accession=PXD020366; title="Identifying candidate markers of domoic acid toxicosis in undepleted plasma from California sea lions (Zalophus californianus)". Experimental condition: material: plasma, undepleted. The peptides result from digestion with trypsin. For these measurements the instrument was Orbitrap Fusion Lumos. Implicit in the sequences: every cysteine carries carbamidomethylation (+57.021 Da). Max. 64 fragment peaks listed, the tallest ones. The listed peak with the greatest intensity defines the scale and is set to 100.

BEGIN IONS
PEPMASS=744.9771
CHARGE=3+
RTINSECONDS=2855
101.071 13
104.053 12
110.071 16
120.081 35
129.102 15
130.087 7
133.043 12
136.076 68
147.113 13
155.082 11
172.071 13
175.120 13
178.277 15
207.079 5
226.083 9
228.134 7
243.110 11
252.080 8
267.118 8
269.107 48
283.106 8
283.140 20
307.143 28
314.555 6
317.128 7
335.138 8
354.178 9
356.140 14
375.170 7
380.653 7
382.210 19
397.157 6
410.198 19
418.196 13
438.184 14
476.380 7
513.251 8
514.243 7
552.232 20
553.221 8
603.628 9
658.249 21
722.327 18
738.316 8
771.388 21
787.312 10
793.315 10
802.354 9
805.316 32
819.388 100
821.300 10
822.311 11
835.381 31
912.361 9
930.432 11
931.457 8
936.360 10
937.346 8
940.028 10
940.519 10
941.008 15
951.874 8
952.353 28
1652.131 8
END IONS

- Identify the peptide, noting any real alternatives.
  * MHSMNGFM(+15.99)YGNQPGLNMCK [confident, 99%]

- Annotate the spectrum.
  101.07 is Q immonium | 104.05 is M immonium | 110.07 is H immonium | 120.08 is F immonium | 129.10 is y1-H2O | 130.09 is y1-NH3 | 133.04 is C(cam) immonium | 136.08 is Y immonium | 147.11 is y1 | 155.08 is PG internal | 172.07 is NG internal | 228.13 is LN internal | 243.11 is NQ internal | 269.11 is b2 | 283.14 is QPG internal | 307.14 is y2 | 335.14 is YGN internal | 356.14 is b3 | 382.21 is PGLN internal | 410.20 is y7^2+ | 438.18 is y3 | 513.25 is PGLNM internal | 552.23 is y4 | 658.25 is b6 | 722.33 is y6 | 787.31 is b7-H2O | 802.35 is y7-NH3 | 805.32 is b7 | 819.39 is y7 | 930.43 is y8-NH3 | 952.35 is b8

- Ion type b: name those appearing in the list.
  b2, b3, b6, b7 and b8.

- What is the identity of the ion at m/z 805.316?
  The peak at m/z 805.316 belongs to b7, i.e. the first 7 residues (MHSMNGF), charge 1+.

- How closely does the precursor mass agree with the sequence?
  The error is +2.3 ppm relative to the theoretical m/z of 744.9754.